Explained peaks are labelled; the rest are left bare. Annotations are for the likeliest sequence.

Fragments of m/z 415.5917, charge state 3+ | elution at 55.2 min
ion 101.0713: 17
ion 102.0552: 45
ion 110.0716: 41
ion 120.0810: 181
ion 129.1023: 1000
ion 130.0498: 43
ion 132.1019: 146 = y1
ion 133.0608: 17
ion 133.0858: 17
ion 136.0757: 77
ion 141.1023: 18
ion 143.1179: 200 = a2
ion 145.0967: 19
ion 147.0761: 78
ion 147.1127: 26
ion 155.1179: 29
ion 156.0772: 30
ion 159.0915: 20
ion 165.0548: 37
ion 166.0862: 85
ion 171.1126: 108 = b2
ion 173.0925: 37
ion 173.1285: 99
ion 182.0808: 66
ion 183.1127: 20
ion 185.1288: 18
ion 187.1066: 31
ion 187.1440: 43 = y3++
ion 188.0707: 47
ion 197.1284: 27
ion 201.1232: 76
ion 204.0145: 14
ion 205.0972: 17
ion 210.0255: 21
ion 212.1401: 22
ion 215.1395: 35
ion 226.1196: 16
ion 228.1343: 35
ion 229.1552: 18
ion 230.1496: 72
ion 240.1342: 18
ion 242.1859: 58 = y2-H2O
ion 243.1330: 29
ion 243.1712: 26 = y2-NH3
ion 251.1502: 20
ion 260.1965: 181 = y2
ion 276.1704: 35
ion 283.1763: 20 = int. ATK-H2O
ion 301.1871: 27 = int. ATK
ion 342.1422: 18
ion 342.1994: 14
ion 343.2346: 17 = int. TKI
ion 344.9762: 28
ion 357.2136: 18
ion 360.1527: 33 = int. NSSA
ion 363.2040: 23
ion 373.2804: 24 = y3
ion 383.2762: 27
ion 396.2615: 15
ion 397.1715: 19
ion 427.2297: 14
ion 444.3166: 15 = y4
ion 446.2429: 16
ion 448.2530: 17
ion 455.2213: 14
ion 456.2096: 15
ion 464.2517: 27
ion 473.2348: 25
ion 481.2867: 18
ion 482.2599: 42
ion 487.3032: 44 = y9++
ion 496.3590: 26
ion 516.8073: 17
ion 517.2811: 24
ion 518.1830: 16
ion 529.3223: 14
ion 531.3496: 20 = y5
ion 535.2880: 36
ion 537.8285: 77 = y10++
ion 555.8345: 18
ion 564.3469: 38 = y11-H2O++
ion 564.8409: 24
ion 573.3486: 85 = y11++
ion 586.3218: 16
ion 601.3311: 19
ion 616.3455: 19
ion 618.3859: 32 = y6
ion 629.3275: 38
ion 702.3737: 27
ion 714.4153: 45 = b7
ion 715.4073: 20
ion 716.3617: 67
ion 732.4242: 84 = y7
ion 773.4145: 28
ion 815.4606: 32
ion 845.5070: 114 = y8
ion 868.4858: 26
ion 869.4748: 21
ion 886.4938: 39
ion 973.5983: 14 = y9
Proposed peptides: {"VATKINSSAIKL": 0.99}
Intensity explained: 30%; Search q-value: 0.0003; From protein: Menin (MEN1, O00255); Residues: 566-577; Order taken from the database: none

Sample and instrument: Species of origin: Homo sapiens. Sample details: material: prefrontal cortex, sarkosyl-insoluble filament extract; clinical group: FTLD-TDP type C; extract: sarkosyl-insoluble, chymotrypsin digest; fraction: 1. Proteins were digested with chymotrypsin. Tandem mass spectra were obtained on Q Exactive Plus by means of HCD fragmentation.